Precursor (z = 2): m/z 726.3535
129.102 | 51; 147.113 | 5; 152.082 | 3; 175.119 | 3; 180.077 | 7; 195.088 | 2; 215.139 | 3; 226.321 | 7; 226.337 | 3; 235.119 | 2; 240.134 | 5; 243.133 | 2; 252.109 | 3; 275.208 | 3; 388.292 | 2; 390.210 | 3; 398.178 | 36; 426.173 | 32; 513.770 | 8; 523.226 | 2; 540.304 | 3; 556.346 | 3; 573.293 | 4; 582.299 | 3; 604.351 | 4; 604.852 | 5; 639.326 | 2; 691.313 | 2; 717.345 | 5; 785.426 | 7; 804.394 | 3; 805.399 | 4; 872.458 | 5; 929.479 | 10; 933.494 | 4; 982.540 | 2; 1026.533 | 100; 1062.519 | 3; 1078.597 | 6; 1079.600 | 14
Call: SSGGHPGSGPQLGTGR
Match confidence: 0.99
Elemental formula: C58H94N22O22 | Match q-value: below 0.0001 | From protein: PDZ domain-containing protein GIPC1 (Gipc1, Q9Z254) | Neutral mass: 1450.692 Da | Residues whose order the peaks leave open: G9-L12, G13-G15
Peaks accounted for:
175.119 y1
390.210 y4
785.426 y8
872.458 y9
929.479 y10
1026.533 y11
513.770 y11++
582.299 y12++
639.326 y14++
426.173 b5
523.226 b6
573.293 y12-H2O++
398.178 a5
717.345 prec-H2O++
195.088 internal-GH
235.119 internal-HP
252.109 internal-GGH

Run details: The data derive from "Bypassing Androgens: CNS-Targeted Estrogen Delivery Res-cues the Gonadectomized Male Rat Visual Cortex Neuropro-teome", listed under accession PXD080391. The sample derives from Rattus norvegicus. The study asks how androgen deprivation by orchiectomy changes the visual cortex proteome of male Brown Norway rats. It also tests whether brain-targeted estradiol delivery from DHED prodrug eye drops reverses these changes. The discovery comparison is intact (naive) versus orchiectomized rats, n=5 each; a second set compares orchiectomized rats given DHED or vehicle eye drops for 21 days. Experimental condition: strain: Brown Norway; material: visual cortex; treatment: orchiectomy. Proteins were cut into peptides with trypsin. MS used: Orbitrap Exploris 480.